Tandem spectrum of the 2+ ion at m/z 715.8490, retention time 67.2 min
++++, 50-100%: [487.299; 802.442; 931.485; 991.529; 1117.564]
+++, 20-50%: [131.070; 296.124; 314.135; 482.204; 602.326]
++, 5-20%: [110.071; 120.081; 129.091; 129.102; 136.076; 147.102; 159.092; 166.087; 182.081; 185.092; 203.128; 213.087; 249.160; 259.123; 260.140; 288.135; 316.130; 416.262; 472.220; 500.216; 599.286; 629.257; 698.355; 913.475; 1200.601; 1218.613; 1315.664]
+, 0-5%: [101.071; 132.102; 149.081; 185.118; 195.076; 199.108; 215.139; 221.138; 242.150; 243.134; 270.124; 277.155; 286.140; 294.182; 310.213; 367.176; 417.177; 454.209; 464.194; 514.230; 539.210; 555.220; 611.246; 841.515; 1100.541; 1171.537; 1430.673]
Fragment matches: y8 = 931.485 | y7 = 802.442 | y9 = 1117.564 | y4 = 487.299 | b3 = 314.135 | b3-H2O = 296.124 | y5 = 602.326 | b4-H2O = 482.204 | y10 = 1218.613 | b4 = 500.216 | b2 = 213.087 | a2 = 185.092 | b5 = 629.257 | y8-H2O = 913.475 | immonium W = 159.092 | int(TW) = 288.135 | a4 = 472.220 | int(TW-CO) = 260.140 | y10-H2O = 1200.601 | y3 = 416.262 | y11 = 1315.664 | int(WE) = 316.130 | int(PT) = 199.108 | y2-NH3 = 243.134 | int(TW-H2O) = 270.124 | y2-H2O = 242.150 | b5-H2O = 611.246 | immonium Q = 101.071 | b10 = 1171.537 | a3 = 286.140 | y1 = 132.102 | y9-NH3 = 1100.541 | int(PTWE) = 514.230 | int(TWE) = 417.177 | b2-H2O = 195.076
Assignment: DPTWESLDARQL (confident)
Theoretical neutral mass: 1429.6838 Da; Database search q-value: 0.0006; Protein: Plasma alpha-L-fucosidase (FUCA2, Q9BTY2); Location: 35-46; Order not shown by the fragments: S6-L7

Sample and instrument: The study's record names Homo sapiens and Human immunodeficiency virus 1. The sample: strain: CD4.221-C*12:02; material: B lymphoblastoid cells; treatment: HIV-1 NL4-3 PolV472A infection; genotype: virus Pol V472A mutant; time: 3 days post infection; extract: HLA class I peptides (W6/32 immunoprecipitation); fraction: even fraction pool. Prep note: protease digestion skipped. Instrument for these spectra: Q Exactive HF.